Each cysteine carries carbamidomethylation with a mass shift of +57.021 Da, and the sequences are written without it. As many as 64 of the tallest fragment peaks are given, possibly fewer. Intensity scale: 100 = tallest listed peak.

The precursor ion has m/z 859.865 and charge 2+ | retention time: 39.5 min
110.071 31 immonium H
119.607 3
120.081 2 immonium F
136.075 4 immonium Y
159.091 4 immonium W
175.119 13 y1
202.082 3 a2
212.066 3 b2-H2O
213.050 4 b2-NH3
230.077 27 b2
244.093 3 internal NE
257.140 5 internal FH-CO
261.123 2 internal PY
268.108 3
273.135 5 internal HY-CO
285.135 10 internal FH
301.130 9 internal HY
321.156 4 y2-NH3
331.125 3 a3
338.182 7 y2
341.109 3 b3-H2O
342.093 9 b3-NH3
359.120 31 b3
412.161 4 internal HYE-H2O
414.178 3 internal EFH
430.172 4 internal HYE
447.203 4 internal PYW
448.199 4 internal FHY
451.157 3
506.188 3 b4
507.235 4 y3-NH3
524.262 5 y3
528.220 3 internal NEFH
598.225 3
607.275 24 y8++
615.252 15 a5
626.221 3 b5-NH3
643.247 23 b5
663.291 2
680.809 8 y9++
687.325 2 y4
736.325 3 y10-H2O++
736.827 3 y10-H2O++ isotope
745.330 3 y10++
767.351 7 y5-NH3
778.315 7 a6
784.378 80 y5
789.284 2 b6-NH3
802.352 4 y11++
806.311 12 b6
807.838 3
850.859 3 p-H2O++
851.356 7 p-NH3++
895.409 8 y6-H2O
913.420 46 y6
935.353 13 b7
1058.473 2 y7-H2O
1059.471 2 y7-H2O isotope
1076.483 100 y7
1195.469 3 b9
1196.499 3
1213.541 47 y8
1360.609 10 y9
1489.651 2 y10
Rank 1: DNEFHYEPYWYR
P(correct): 99%
Not ruled out: -
Modified residues: none | Molecular formula: C82H99N19O23 | Calculated mass: 1717.7161 Da | Intensity explained: 97% | Backbone bonds with an ion: 11 of 11 | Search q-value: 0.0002 | Order taken from the database: none

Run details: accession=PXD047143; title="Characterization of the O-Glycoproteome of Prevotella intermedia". Sample source (organism): Prevotella intermedia ATCC 25611 = DSM 20706. The sample: strain: ATCC 25611. Protease used: trypsin. Tandem mass spectra were obtained on Orbitrap Fusion Lumos by means of HCD fragmentation.